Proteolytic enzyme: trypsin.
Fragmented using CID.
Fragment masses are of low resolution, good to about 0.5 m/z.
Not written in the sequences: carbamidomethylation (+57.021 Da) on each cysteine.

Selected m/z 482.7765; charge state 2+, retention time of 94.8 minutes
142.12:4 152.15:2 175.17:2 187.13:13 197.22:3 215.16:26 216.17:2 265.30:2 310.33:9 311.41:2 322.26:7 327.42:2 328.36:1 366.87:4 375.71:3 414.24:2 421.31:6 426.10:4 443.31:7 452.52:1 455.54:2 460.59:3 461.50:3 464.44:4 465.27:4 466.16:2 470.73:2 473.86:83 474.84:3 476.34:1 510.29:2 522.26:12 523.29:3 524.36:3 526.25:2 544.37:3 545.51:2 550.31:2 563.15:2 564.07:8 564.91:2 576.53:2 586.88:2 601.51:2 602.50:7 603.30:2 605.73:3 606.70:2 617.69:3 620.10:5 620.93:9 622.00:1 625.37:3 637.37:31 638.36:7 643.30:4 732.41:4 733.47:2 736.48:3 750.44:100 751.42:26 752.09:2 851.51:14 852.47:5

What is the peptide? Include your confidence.
1. ITLDTVFR: secure, 99%

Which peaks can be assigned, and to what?
m/z 175.17: y1
m/z 322.26: y2
m/z 421.31: y3
m/z 522.26: y4
m/z 637.37: y5
m/z 750.44: y6
m/z 375.71: y6²⁺
m/z 851.51: y7
m/z 215.16: b2
m/z 443.31: b4
m/z 544.37: b5
m/z 643.30: b6
m/z 732.41: y6-H2O
m/z 197.22: b2-H2O
m/z 526.25: b5-H2O
m/z 625.37: b6-H2O
m/z 187.13: a2
m/z 310.33: b3-H2O or y5-H2O²⁺
m/z 473.86: parent-H2O²⁺
m/z 523.29: y4 isotope
m/z 638.36: y5 isotope
m/z 751.42: y6 isotope
m/z 852.47: y7 isotope

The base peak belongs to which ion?
The peak at m/z 750.44 is the ion y6, which here means the last 6 residues (LDTVFR), charge 1+.

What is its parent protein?
Band 7 domain-containing protein (A0A8W8HWV7), residues 156 to 163; the same sequence is also encoded elsewhere (other genes: 4).